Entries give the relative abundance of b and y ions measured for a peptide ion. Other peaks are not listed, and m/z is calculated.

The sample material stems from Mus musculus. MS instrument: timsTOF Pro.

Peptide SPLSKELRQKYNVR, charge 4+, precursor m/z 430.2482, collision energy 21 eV
385.208 41 b4
388.230 23 y3
513.303 91 b5
538.820 97 y8(2+)
551.294 70 y4
603.341 67 y9(2+)
642.346 21 b6
667.389 27 y10(2+)
710.905 49 y11(2+)
767.447 100 y12(2+)
807.447 24 y6

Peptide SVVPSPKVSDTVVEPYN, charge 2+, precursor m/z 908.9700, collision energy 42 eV
296.124 19 y2
383.229 13 b4
393.177 100 y3
522.219 23 y4
567.314 14 b6
621.288 24 y5
794.477 26 b8
881.509 9 b9
996.536 17 b10
1023.463 19 y9

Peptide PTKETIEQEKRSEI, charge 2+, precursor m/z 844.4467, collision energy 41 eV
456.245 100 b4
504.278 46 y4
632.373 54 y5
670.377 89 b6
761.415 94 y6
799.420 32 b7
889.474 39 y7
1018.516 43 y8

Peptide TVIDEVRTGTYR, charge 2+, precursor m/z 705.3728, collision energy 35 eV
338.182 49 y2
429.234 68 b4
496.251 13 y4
558.277 100 b5
597.299 60 y5
657.345 31 b6
753.400 65 y6
813.446 44 b7
852.469 77 y7
971.516 13 b9
1072.563 29 b10
1096.538 15 y9

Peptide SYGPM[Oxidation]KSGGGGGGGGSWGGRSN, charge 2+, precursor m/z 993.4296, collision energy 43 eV
405.177 35 b4
676.316 53 y6
680.307 65 b6
763.348 67 y7
767.339 74 b7
934.413 56 y10
938.404 67 b10
995.425 100 b11

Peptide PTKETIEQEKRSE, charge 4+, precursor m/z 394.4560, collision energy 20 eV
324.669 28 y5(2+)
327.203 21 b3
388.698 37 y6(2+)
391.194 25 y3
400.213 19 b7(2+)
453.220 31 y7(2+)
456.245 23 b4
464.243 26 b8(2+)
509.762 100 y8(2+)
519.289 34 y4
557.293 30 b5
560.286 31 y9(2+)
624.807 60 y10(2+)
648.331 38 y5
670.377 20 b6
688.854 21 y11(2+)
776.390 24 y6
905.432 14 y7

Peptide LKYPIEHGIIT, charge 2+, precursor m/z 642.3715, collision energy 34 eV
405.250 52 b3
540.314 36 y5
615.386 34 b5
669.357 31 y6
782.441 46 y7
879.493 100 y8
881.488 16 b7
1042.557 42 y9

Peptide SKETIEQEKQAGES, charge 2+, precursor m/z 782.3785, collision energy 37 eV
345.177 48 b3
363.151 52 y4
446.225 34 b4
491.210 66 y5
559.309 78 b5
619.305 67 y6
688.351 39 b6
748.347 38 y7
816.410 34 b7
876.406 59 y8
945.452 32 b8
1005.448 100 y9

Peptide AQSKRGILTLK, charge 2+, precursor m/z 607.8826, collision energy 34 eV
361.245 100 y3
474.329 77 y4
571.331 60 b5
587.413 55 y5
628.353 45 b6
741.437 83 b7
800.535 61 y7
854.521 71 b8
928.630 34 y8
955.568 58 b9
1015.662 84 y9
1068.652 39 b10

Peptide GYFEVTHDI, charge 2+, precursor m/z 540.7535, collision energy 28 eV
368.160 80 b3
384.188 71 y3
485.235 100 y4
497.203 41 b4
584.304 98 y5
596.271 91 b5
713.346 92 y6
834.378 32 b7
860.415 93 y7